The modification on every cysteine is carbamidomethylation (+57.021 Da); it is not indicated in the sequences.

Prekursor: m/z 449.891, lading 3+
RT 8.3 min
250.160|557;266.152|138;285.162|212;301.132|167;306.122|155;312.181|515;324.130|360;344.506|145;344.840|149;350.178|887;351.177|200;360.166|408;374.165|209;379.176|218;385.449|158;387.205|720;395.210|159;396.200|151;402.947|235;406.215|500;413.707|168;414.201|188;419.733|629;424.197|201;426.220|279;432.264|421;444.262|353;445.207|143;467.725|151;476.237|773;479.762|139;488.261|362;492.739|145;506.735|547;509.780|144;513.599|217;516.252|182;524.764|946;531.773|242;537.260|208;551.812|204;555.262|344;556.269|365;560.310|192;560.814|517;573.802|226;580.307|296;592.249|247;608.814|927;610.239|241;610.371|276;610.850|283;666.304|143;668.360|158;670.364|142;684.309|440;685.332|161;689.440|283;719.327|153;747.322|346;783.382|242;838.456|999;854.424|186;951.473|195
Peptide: MGPSHPATHGTVR [very high]
Modifications: none
Calculated mass: 1346.6514 Da
Explained intensity: 26%
Backbone bonds with an ion: 7 of 12
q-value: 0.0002
Species: Myxococcus xanthus
Observed mass: 1346.651 Da
Order not shown by the fragments: P6-A7, H9-R13
Matched peaks: 285.16 y5^2, 670.36 y6, 838.46 y8, 419.73 y8^2, 488.26 y9^2, 531.77 y10^2, 580.31 y11^2, 387.21 y11^3, 608.81 y12^2, 406.22 y12^3, 379.18 int. GPSH

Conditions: The origin of the sample is Myxococcus xanthus DK 1622. Recorded for this sample: strain: DK1622 background; material: cells. Digest: trypsin. How were the spectra acquired? On Orbitrap Exploris 480, using HCD.